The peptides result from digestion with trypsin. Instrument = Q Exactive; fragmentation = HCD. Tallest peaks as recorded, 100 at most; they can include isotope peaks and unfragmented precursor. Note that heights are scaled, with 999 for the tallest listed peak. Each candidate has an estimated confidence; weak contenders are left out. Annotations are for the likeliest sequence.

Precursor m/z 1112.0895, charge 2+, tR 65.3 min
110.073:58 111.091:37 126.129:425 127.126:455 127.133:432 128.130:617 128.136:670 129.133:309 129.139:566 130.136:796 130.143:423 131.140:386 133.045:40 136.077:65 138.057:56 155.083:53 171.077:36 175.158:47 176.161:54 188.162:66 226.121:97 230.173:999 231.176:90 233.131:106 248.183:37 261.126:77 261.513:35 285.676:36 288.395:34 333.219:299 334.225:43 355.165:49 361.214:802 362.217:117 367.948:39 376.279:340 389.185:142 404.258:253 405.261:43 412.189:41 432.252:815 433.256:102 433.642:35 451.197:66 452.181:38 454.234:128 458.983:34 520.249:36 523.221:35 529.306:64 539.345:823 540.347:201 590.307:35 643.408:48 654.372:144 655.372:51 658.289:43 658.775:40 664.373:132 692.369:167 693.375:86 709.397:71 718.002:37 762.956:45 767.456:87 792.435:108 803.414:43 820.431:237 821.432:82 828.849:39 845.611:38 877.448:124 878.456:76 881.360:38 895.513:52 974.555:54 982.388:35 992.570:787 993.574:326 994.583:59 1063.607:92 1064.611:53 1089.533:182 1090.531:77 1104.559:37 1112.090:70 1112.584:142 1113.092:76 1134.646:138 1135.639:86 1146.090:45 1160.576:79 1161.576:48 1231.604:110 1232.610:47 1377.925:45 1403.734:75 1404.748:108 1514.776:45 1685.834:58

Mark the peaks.
- 376.279: y(1)+ +K(tmt)
- 539.345: y(2)+ +Y
- 654.372: y(3)+ +D
- 767.456: y(4)+ +L
- 895.513: y(6)+ +GA
- 992.570: y(7)+ +P
- 1063.607: y(8)+ +A
- 1134.646: y(9)+ +A
- 361.214: b(1)+ +(tmt)-M
- 432.252: b(2)+ +A
- 529.306: b(3)+ +P
- 692.369: b(4)+ +Y
- 820.431: b(5)+ +Q
- 877.448: b(6)+ +G
- 1089.533: b(8)+ +PD
- 1160.576: b(9)+ +A
- 1231.604: b(10)+ +A
- 974.555: y(7)-H2O+
- 1514.776: y(13)-NH3+
- 333.219: a(1)+
- 404.258: a(2)+
- 664.373: a(4)+
- 792.435: a(5)+
- 1112.090: prec++
- 155.083: internal GP
- 226.121: internal APG
- 233.131: internal PY-CO
- 261.126: internal PY
- 355.165: internal PDAA
- 389.185: internal PYQ
- 454.234: internal PGALD
- 658.289: internal PYQGPD
- 136.077: immonium Y
- 230.173: whole tag
- 126.129: reporter ion
- 127.126: reporter ion
- 127.133: reporter ion
- 128.130: reporter ion
- 128.136: reporter ion
- 129.133: reporter ion
- 129.139: reporter ion
- 130.136: reporter ion
- 130.143: reporter ion
- 131.140: reporter ion
- 231.176: whole tag isotope
- 334.225: a(1)+ isotope
- 362.217: b(1)+ isotope
- 405.261: a(2)+ isotope
- 433.256: b(2)+ isotope
- 540.347: y(2)+ isotope
- 655.372: y(3)+ isotope
- 693.375: b(4)+ isotope
- 821.432: b(5)+ isotope
- 878.456: b(6)+ isotope
- 993.574: y(7)+ isotope
- 994.583: y(7)+ 2nd isotope
- 1064.611: y(8)+ isotope
- 1090.531: b(8)+ isotope
- 1112.584: prec++ isotope
- 1113.092: prec++ 2nd isotope
- 1161.576: b(9)+ isotope
- 1232.610: b(10)+ isotope

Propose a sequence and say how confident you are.
(tmt)-MAPYQGPDAAPGALDYK(tmt) - 0.99

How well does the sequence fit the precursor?
The error is +8.9 ppm, given a calculated m/z of 1112.0796.

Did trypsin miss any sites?
None were missed.

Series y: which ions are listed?
y1, y2, y3, y4, y6, y7, y8 and y9.